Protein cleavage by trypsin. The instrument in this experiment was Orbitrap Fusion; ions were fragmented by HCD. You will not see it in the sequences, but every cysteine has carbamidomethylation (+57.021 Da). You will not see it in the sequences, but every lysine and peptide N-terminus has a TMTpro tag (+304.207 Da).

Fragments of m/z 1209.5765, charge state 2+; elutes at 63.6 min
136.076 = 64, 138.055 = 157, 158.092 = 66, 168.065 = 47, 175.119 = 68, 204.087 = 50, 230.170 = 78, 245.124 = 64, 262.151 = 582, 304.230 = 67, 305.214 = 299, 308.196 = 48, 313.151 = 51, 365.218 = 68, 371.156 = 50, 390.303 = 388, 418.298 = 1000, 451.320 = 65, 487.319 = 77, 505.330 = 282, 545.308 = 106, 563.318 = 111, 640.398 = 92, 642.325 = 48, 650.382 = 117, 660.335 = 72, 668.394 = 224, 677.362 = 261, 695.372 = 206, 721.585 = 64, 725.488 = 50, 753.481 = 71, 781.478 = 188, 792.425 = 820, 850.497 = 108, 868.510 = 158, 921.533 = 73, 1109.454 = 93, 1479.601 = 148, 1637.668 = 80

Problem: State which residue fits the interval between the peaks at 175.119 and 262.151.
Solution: Gap: 87.032 | Match: serine (S) | Residue mass: 87.032

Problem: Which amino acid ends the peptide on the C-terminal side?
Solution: Arginine, symbol R.

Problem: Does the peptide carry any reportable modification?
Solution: Negative.

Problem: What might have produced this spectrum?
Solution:
- LSYLSAPGSEYSMYSTDSR	near certain

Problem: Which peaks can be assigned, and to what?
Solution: 418.298: b1; 262.151: y2; 390.303: a1; 305.214: cleaved tag; 505.330: b2; 668.394: b3; 781.478: b4; 868.510: b5; 1479.601: y13; 650.382: b3-H2O; 850.497: b5-H2O; 1109.454: y9; 640.398: a3; 1637.668: y15; 487.319: b2-H2O; 921.533: b6-H2O; 753.481: a4; 175.119: y1; 158.092: y1-NH3; 245.124: y2-NH3; 136.076: imm(Y); 313.151: int. SAPG; 371.156: int. PGSE

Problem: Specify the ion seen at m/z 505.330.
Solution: The signal at m/z 505.330 is annotated b2: the first 2 residues (LS), charge 1+.

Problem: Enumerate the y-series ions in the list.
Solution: y1, y2, y9, y13 and y15.